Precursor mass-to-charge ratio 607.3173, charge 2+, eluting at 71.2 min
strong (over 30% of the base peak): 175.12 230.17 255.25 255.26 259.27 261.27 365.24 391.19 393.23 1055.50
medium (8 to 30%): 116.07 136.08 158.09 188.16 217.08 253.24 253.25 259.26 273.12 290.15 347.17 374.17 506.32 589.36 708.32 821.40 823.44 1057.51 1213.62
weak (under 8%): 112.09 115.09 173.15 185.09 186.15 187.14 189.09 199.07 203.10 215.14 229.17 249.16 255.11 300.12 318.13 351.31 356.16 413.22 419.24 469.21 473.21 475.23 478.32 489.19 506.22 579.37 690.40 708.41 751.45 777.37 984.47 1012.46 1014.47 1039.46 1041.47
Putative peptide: [TMT6plex]-YITTDTDR
Estimated probability: 0.99
Other contenders: n/a
PTMs: a TMT 6/10/11-plex tag on the N-terminus
Elemental formula: C49[13C]4H85N12[15N]O19
Precursor mass error: +0.9 ppm
Share of listed intensity explained: 45%
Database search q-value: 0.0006
Protein: Reticulocalbin-3 (MGAL_10B092212B, A0A8B6GTW9)
Protein positions: 136-143
Protein's organism: Mytilus galloprovincialis
Observed mass: 1212.620 Da
Residues whose order the peaks leave open: none
Explained peaks:
mz,ion
175.12,y1+
290.15,y2+
391.19,y3+
506.22,y4+
708.32,y6+
821.40,y7+
393.23,b1+
506.32,b2+
708.41,b4+
823.44,b5+
158.09,y1-NH3+
273.12,y2-NH3+
374.17,y3-NH3+
489.19,y4-NH3+
589.36,b3-H2O+
690.40,b4-H2O+
365.24,a1+
478.32,a2+
579.37,a3+
1213.62,precursor+
300.12,int. TTD-H2O
318.13,int. TTD
112.09,Imm-R-NH3
136.08,Imm-Y
230.17,intact tag

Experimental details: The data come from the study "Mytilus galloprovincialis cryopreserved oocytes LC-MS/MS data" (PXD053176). The sample material stems from Mytilus galloprovincialis. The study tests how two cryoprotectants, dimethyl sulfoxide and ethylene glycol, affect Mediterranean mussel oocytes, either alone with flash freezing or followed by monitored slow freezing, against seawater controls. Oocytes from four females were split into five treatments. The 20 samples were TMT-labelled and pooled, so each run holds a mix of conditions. Sample conditions: material: oocytes; multiplexed conditions: seawater control, DMSO 1.5 M, ethylene glycol 1.5 M, each cryoprotectant with flash freezing or monitored slow freezing; fraction: 2. Proteolytic enzyme: trypsin. The mass spectrometer was LTQ Orbitrap Elite.